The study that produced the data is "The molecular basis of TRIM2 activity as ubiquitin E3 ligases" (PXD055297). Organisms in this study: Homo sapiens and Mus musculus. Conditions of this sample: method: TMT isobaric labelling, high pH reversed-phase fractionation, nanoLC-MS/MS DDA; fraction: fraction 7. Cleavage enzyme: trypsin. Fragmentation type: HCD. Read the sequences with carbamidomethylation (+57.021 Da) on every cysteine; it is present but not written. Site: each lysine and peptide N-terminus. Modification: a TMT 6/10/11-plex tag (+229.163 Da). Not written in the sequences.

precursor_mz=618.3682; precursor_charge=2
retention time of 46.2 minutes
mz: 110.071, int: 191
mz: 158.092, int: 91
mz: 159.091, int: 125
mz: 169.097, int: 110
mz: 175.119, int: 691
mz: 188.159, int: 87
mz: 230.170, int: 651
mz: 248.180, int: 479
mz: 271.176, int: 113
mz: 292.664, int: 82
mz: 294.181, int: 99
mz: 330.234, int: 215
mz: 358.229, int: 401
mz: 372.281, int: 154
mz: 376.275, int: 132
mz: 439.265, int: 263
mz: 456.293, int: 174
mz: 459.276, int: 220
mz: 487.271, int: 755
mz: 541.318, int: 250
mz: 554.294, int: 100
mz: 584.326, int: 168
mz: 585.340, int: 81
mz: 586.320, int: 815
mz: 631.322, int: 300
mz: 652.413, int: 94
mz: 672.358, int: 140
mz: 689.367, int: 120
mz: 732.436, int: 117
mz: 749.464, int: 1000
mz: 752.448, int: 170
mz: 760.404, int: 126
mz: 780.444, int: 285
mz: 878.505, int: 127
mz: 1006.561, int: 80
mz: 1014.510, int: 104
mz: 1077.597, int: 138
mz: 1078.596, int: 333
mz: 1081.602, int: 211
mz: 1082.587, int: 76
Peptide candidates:
1. QEPPVPALR, 99%
Modified residues: only the fixed ones
Formula: C53[13C]4H95N14[15N]O15
Calculated monoisotopic mass: 1234.7237 Da
Bond coverage: 5 of 8
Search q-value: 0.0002
Neutral mass: 1234.722 Da
Ion assignments:
* 158.09 = y1-NH3
* 169.10 = internal PA
* 175.12 = y1
* 230.17 = tag ion
* 271.18 = y2-NH3
* 294.18 = internal PPV
* 330.23 = a1
* 358.23 = b1
* 439.27 = y4-NH3
* 456.29 = y4
* 459.28 = a2
* 487.27 = b2
* 584.33 = b3
* 652.41 = y6
* 732.44 = y7-NH3
* 749.46 = y7
* 752.45 = a5
* 780.44 = b5
* 878.51 = y8